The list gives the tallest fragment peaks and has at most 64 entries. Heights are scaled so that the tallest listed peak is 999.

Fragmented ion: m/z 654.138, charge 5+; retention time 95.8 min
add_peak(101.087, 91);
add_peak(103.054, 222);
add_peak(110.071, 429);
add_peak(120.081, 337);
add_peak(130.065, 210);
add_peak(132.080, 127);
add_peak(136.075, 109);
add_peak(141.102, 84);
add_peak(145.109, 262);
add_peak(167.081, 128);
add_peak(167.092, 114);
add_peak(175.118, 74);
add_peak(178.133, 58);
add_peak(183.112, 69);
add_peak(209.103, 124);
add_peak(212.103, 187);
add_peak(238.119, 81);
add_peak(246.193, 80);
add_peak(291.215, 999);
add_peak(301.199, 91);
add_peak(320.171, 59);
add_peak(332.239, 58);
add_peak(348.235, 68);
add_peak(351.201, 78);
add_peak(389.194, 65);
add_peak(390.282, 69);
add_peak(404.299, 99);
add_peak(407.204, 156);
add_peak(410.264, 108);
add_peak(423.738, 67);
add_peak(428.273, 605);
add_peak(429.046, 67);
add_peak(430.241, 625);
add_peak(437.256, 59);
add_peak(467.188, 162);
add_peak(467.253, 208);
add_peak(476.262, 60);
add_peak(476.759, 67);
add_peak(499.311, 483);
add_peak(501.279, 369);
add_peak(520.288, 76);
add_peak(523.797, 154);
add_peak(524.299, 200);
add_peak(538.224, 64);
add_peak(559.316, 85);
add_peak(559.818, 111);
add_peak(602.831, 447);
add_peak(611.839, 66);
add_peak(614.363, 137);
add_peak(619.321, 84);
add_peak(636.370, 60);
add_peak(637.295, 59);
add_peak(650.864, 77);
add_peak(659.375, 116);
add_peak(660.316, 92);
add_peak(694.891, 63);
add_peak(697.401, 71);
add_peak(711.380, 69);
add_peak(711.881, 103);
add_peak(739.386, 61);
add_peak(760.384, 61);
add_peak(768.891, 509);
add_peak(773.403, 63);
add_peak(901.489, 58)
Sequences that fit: no reliable match

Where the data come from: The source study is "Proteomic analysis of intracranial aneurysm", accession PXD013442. The material is from Homo sapiens. Sample details: material: brain vessel tissue; groups in itraq mix: control and three intracranial aneurysm subgroups (pooled). Enzyme: trypsin. MS/MS on LTQ Orbitrap, fragmentation by HCD.